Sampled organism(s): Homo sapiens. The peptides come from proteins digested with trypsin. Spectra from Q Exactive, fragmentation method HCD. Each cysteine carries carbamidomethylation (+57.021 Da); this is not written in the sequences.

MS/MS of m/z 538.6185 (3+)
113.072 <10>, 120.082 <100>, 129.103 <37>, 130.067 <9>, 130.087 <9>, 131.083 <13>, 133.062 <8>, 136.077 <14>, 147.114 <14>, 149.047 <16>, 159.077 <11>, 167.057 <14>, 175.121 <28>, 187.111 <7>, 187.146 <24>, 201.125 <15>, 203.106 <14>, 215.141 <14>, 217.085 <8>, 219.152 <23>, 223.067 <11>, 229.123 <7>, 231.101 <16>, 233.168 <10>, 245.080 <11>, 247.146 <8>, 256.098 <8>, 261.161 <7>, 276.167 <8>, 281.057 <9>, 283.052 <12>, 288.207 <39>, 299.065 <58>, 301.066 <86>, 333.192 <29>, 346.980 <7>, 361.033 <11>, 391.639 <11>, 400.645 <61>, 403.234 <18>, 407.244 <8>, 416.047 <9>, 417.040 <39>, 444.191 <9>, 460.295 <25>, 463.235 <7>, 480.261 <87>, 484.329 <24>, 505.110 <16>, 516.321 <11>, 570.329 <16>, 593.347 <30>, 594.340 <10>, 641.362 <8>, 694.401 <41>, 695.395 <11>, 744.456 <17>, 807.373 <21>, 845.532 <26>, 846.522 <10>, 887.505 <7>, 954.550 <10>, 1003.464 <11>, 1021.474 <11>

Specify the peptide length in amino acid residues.
The peptide is 14 residues long.

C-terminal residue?
R (arginine).

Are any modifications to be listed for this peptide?
No reportable modification.

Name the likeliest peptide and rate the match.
{"GTDEEKFITIFGTR": "99%"}

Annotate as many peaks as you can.
175.121 y1
276.167 y2
333.192 y3
480.261 y4
593.347 y5
694.401 y6
954.550 y8
159.077 b2
807.373 b7
463.235 y4-NH3
256.098 b3-H2O
131.083 a2
120.082 Imm-F

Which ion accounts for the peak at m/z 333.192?
m/z 333.192 is assigned as y3, that is, the last 3 residues (GTR), charge 1+.

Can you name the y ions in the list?
y1, y2, y3, y4, y5, y6 and y8.

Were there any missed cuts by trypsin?
Yes, 1; the enzyme did not cut after K6.

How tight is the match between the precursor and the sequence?
The calculated m/z comes out at 538.6105, for an error of +14.8 ppm.